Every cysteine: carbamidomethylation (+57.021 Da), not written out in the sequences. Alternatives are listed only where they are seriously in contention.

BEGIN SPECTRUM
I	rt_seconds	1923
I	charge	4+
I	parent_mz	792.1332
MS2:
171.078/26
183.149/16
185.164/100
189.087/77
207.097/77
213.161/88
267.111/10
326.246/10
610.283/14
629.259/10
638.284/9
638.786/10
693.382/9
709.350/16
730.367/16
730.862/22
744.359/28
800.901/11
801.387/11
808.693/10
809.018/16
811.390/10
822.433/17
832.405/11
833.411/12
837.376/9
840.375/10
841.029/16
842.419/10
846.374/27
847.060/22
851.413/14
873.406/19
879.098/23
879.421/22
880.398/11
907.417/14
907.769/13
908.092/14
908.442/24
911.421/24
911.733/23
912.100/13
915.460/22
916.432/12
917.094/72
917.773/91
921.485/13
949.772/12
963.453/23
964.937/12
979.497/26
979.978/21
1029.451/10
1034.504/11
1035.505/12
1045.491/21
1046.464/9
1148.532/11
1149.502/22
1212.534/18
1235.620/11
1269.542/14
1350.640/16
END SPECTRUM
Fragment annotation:
a2	185.164
y2-18	189.087
y2	207.097
b2	213.161
int. EH	267.111
b3	326.246
b6	693.382
b13^2	744.359
b14^2	800.901
b7	822.433
b15-18^2	842.419
b15^2	851.413
b22^3	879.098
y15^2	908.442
b16^2	915.460
b23^3	917.094
b17^2	979.497
y9	1045.491
b11	1235.620
b12	1350.640
Peptide: IVITEHEVAQDDHLTQQYNEDRNPIST (confidence 0.99)
PTMs: none
Formula: C134H209N39O50
Share of listed intensity explained: 47%
Cleavages seen: 15 of 26
Organism: Homo sapiens
Specificity: one end was not made by the enzyme
Residues the ladder does not order: I1-V2, T4-H6, V8-D11, N19-R22, P24-I25, S26-T27

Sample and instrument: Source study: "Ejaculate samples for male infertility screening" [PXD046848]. The specimen is from Homo sapiens. The sample: material: seminal plasma; clinical group: healthy normozoospermic fertile. The digesting enzyme was trypsin. Note that the instrument was Q Exactive HF.